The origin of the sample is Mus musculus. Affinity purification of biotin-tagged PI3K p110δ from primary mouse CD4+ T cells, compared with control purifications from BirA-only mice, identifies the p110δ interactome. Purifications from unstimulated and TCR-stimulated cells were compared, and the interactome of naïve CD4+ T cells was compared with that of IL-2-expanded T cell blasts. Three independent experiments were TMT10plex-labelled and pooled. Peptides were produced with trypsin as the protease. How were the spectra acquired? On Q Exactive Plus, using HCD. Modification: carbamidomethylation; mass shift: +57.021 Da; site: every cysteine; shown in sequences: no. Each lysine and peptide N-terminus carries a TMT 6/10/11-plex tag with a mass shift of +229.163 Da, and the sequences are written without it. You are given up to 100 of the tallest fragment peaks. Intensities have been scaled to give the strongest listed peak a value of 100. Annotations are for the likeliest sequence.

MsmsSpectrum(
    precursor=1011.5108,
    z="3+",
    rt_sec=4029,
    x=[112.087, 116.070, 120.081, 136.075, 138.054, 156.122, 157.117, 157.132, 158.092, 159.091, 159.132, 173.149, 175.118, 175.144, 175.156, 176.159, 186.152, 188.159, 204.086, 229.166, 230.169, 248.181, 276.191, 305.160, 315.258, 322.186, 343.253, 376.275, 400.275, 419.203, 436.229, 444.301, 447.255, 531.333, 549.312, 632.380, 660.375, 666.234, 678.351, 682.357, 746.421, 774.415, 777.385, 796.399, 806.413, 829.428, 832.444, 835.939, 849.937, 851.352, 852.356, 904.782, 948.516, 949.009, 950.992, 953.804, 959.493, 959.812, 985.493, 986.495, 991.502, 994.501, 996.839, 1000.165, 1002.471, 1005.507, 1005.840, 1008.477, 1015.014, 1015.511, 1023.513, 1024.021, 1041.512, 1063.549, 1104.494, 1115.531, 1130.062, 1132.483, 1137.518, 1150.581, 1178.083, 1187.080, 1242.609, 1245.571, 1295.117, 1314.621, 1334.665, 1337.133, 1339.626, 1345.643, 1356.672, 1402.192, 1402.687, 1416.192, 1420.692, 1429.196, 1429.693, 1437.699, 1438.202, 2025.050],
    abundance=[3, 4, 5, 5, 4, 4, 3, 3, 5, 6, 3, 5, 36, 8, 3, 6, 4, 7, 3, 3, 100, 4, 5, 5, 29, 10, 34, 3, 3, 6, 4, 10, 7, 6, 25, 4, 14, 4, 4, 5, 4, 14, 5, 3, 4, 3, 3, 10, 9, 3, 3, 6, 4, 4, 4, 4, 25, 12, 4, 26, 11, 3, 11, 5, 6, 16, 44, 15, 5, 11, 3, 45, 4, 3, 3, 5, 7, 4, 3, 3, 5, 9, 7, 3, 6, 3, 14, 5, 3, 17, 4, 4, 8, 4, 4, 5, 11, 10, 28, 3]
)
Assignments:
m/z 175.118: y1 +R
m/z 322.186: y2 +F
m/z 436.229: y3 +N
m/z 549.312: y4 +L
m/z 678.351: y5 +E
m/z 806.413: y6 +Q
m/z 1063.549: y9 +GTV
m/z 1150.581: y10 +S
m/z 1334.665: y12 +PS
m/z 948.516: y15++ +GFK
m/z 2025.050: y16 +E
m/z 1130.062: y18++ +PD[+21.9819]
m/z 1187.080: y19++ +N
m/z 1295.117: y21++ +SE
m/z 1345.643: y22++ +T
m/z 343.253: b1 +I
m/z 444.301: b2 +T
m/z 531.333: b3 +S
m/z 660.375: b4 +E
m/z 774.415: b5 +N
m/z 1008.477: b7 +PD[+21.9819]
m/z 1137.518: b8 +E
m/z 849.937: b11++ +GFK
m/z 985.493: b14++ +PSS
m/z 1178.083: b18++
m/z 1242.609: b19++ +E
m/z 158.092: y1-NH3
m/z 305.160: y2-NH3
m/z 419.203: y3-NH3
m/z 1337.133: y22-NH3++
m/z 1420.692: b22-H2O++
m/z 315.258: a1
m/z 632.380: a4
m/z 746.421: a5
m/z 1005.507: p-H2O+++
m/z 1005.840: p-NH3+++
m/z 112.087: imm R-NH3
m/z 120.081: imm F
m/z 230.169: intact tag
m/z 949.009: y15++ isotope
Match: ITSENPDEGFKPSSGTVQELNFR with a sodium ion in place of a proton (+21.982 Da); the site is not settled
Conf.: fairly high